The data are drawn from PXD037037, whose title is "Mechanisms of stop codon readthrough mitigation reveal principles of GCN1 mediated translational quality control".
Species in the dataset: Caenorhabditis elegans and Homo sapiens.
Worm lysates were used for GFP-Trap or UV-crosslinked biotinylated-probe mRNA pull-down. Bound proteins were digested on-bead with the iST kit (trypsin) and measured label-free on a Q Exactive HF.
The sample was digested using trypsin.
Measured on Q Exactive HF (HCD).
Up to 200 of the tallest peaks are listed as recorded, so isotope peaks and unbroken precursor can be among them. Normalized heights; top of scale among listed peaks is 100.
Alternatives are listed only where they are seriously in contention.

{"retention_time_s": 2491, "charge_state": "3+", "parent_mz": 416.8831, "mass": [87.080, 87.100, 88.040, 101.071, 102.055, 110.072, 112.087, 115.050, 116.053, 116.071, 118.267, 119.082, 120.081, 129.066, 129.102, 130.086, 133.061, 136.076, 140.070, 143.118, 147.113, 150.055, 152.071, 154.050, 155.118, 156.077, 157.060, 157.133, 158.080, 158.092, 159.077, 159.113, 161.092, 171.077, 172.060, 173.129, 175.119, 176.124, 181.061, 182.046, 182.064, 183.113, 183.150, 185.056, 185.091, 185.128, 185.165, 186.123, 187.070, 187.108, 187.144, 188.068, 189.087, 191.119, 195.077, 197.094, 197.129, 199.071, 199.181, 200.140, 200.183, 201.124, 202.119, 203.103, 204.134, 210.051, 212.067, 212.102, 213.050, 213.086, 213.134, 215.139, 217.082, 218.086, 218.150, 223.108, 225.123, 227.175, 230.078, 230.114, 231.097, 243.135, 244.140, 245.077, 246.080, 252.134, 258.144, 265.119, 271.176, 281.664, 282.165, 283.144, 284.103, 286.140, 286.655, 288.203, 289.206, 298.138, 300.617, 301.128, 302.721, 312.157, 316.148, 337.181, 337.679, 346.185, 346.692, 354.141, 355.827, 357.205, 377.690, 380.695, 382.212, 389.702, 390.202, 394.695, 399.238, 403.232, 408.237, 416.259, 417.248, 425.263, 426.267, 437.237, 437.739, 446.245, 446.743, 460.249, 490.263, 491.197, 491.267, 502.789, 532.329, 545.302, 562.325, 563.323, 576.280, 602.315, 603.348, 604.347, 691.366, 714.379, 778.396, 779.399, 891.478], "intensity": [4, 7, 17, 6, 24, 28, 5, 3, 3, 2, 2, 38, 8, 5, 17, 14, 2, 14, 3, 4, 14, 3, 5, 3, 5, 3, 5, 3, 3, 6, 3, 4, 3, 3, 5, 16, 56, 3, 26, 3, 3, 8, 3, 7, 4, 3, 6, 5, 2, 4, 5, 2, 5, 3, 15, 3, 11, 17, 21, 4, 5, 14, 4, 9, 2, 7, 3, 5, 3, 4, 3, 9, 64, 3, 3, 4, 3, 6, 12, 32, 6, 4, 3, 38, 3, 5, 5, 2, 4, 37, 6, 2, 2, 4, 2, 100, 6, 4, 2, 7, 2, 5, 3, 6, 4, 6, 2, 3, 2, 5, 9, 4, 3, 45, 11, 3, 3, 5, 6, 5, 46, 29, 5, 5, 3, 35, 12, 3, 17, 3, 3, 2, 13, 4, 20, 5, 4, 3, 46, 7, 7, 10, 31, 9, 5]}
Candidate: DEILSEHHIR, confident, 99%
Elemental formula: C53H85N17O18
Calculated monoisotopic mass: 1247.6258 Da
Mass error: +1.3 ppm
Matched intensity: 53%
Bonds covered: 8 of 9
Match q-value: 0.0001
Source protein: Fatty acid-binding protein homolog 4 (lbp-4, Q23092)
Position in protein: 94-103
Species: Caenorhabditis elegans
Order taken from the database: D1-E2
Annotation: 175.12 y1, 288.20 y2, 425.26 y3, 213.13 y3(2+), 562.33 y4, 281.66 y4(2+), 691.37 y5, 346.19 y5(2+), 778.40 y6, 389.70 y6(2+), 891.48 y7, 446.25 y7(2+), 502.79 y8(2+), 245.08 b2, 158.09 y1-NH3, 271.18 y2-NH3, 408.24 y3-NH3, 337.18 y5-H2O(2+), 380.70 y6-H2O(2+), 437.24 y7-H2O(2+), 88.04 a1, 217.08 a2, 173.13 internal-LS-CO, 183.11 internal-LS-H2O, 199.18 internal-IL-CO, 201.12 internal-LS, 215.14 internal-EI-CO, 225.12 internal-EI-H2O, 227.18 internal-IL, 243.14 internal-EI, 354.14 internal-SEH, 491.20 internal-SEHH, 102.06 E immonium, 110.07 H immonium, 112.09 R-NH3 immonium, 176.12 y1 isotope, 200.18 internal-IL-CO isotope, 218.09 a2 isotope, 246.08 b2 isotope, 282.17 y4(2+) isotope, 289.21 y2 isotope, 337.68 y5-H2O(2+) isotope, 390.20 y6(2+) isotope, 426.27 y3 isotope, 437.74 y7-H2O(2+) isotope, 446.74 y7(2+) isotope, 563.32 y4 isotope, 779.40 y6 isotope